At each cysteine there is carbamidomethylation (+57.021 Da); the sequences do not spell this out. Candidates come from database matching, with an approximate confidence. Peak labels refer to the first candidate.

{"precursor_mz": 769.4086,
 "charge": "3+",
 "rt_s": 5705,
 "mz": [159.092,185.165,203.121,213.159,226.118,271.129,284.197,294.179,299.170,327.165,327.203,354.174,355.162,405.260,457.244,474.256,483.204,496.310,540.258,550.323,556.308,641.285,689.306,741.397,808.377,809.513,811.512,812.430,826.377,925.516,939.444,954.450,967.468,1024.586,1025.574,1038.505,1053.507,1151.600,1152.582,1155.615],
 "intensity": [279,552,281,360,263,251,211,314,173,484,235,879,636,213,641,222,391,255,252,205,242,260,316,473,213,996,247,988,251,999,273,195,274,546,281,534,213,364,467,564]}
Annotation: 294.18 y2, 457.24 y3, 556.31 y4, 741.40 y6, 812.43 y7, 925.52 y8, 1024.59 y9, 1155.62 y10, 213.16 b2, 327.20 b3, 967.47 b9, 1038.51 b10, 1151.60 b11, 185.17 a2, 284.20 internal-VIA, 299.17 internal-IAN
Assignment: LVNPADLEDAIMVIANAVYFK
Certainty: 99%
Competing matches: -
Elemental formula: C106H168N24O31S; Precursor error: +0.5 ppm; Matched intensity: 47%; Bonds covered: 12 of 20; From protein: Serpin domain-containing protein (PSYICH_LOCUS13308, A0A9P0GKX8); Neutral mass: 2305.204 Da

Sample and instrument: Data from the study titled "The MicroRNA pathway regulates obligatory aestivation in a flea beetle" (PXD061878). The sample material stems from Psylliodes chrysocephalus. Recorded for this sample: material: whole body, adult females (pool of 4). The protease used was trypsin. The mass spectrometer used was Q Exactive, with HCD as the fragmentation method.